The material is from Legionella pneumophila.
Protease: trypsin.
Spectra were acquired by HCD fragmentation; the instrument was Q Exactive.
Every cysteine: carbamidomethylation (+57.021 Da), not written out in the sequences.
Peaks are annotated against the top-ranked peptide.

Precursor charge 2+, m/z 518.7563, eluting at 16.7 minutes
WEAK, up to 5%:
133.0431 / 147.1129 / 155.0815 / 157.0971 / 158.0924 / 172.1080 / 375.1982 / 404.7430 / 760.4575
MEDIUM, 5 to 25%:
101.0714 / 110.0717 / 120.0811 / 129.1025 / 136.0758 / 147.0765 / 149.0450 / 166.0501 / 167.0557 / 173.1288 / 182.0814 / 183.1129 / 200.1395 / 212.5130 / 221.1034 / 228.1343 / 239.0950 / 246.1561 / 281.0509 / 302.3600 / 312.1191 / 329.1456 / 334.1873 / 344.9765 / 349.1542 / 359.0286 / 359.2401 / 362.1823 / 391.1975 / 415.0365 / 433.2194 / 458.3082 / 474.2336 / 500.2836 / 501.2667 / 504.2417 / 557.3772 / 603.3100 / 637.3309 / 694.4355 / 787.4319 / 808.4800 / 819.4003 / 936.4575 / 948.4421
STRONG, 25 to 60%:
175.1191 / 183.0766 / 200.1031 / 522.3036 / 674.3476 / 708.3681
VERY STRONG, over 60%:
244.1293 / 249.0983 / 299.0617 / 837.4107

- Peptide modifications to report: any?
  No, nothing to report.

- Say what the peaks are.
  - 175.1191: y1
- 246.1561: y2
- 359.2401: y3
- 522.3036: y4
- 637.3309: y5
- 708.3681: y6
- 837.4107: y7
- 200.1031: b2
- 329.1456: b3
- 158.0924: y1-17
- 819.4003: y7-18
- 948.4421: y8-17
- 474.2336: y8-18^2
- 183.0766: b2-17
- 312.1191: b3-17
- 172.1080: a2
- 101.0714: Q immonium
- 136.0758: Y immonium

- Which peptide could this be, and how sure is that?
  {"AQEADYLAR": "confident, 99%"}

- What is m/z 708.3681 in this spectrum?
  The ion at m/z 708.3681 is y6, corresponding to the last 6 residues (ADYLAR), charge 1+.

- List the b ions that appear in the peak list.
  b2 and b3.

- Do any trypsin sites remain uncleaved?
  No, none.

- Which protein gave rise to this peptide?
  3-methyl-2-oxobutanoate dehydrogenase (2-methylpropanoyl-transferring) (JBJ86_00385, A0A2S6F2U4), residues 274 to 282; the same sequence is also encoded elsewhere (other genes: 5).